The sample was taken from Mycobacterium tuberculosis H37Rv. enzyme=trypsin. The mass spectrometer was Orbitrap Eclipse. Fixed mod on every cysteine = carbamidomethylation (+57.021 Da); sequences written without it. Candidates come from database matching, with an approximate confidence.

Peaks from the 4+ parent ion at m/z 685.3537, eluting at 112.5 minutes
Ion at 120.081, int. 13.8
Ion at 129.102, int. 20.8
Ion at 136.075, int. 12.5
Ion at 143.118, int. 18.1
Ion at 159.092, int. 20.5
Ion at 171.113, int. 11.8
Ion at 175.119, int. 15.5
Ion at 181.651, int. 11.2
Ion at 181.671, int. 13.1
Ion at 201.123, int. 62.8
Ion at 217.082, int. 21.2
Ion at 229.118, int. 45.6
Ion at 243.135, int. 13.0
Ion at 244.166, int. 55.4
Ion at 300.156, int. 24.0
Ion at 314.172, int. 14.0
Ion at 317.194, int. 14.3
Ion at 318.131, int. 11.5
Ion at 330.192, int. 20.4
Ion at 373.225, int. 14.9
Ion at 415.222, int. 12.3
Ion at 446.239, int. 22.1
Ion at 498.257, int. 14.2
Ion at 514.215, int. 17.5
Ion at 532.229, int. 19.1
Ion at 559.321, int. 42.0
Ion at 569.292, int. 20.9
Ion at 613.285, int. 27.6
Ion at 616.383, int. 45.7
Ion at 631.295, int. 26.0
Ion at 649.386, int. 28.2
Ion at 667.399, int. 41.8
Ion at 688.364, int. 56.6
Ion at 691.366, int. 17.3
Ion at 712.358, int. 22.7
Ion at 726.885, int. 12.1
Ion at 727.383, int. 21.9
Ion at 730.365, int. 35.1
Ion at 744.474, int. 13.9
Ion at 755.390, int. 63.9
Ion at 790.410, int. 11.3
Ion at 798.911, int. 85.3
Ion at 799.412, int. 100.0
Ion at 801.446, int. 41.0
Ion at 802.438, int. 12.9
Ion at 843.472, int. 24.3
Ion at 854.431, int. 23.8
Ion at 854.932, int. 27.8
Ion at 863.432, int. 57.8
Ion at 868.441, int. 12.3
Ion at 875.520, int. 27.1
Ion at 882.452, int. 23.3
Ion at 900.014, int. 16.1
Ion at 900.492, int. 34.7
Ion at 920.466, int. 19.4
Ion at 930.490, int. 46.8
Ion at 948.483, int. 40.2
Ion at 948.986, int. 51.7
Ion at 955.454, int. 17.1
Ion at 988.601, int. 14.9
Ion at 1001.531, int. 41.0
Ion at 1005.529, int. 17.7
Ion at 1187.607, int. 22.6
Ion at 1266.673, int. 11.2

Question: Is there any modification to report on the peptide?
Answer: No modification to report.

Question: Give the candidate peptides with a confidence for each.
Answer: TDTVDVVLGLESGADDYIMKPFKPK (99%)

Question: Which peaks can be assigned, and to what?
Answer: 120.081 imm F | 129.102 y1-H2O | 136.075 imm Y | 143.118 internal LG-CO | 171.113 internal LG | 201.123 internal TV | 217.082 b2 | 243.135 internal LE | 244.166 y2 | 314.172 internal VDV | 318.131 b3 | 373.225 internal IMK | 415.222 internal TVDV | 514.215 b5-H2O | 532.229 b5 | 613.285 b6-H2O | 616.383 y5 | 631.295 b6 | 691.366 y11++ | 712.358 b7-H2O | 726.885 y12++ | 730.365 b7 | 744.474 y6 | 755.390 y13++ | 798.911 y14++ | 799.412 y14++ iso1 | 854.431 y15-H2O++ | 854.932 y15-H2O++ iso1 | 863.432 y15++ | 875.520 y7 | 882.452 b9-H2O | 948.483 y17++ | 948.986 y17++ iso1 | 988.601 y8
Another precursor seems to contribute: DLAPVTEAAWAEIELEAAR, charge 3, m/z 685.69; its peaks: 175.119 y1 | 229.118 b2 | 300.156 b3 | 317.194 y3 | 446.239 y4 | 559.321 y5 | 688.364 y6 | 801.446 y7 | 868.441 b9 | 930.490 y8 | 1001.531 y9 | 1187.607 y10